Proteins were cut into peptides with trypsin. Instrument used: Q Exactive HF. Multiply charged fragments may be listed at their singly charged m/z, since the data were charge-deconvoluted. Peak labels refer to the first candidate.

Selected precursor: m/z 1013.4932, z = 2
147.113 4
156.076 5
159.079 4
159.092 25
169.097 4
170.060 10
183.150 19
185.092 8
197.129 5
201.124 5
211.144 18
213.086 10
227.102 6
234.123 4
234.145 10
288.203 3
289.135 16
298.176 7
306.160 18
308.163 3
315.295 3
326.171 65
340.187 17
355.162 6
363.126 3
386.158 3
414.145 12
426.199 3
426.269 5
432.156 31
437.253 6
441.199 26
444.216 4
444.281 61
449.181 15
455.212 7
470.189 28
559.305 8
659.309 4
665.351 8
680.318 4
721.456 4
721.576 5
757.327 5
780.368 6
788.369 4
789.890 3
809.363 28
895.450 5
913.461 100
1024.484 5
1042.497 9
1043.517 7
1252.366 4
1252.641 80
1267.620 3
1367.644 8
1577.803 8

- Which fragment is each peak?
  147.113 y1 | 234.145 y2 | 444.281 y4 | 559.305 y5 | 913.461 y8 | 1042.497 y9 | 1252.641 y11 | 1367.644 y12 | 1577.803 y14 | 449.181 b3 | 659.309 b5 | 426.269 y4-H2O | 895.450 y8-H2O | 1024.484 y9-H2O | 306.160 a2 | 183.150 internal PL-CO | 185.092 internal DP-CO | 201.124 internal LS | 211.144 internal PL | 213.086 internal DP | 227.102 internal EP | 298.176 internal PLS | 326.171 internal DPL | 340.187 internal PLE | 355.162 internal PEQ | 441.199 internal DPLD | 455.212 internal DPLE | 470.189 internal PEQD | 665.351 internal PLDPLE | 159.092 imm(W)

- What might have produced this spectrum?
  1. WFDPLDPLEPEQDPLSK - very high

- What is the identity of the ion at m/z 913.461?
  m/z 913.461, ion y8, the last 8 residues (PEQDPLSK), charge 1+.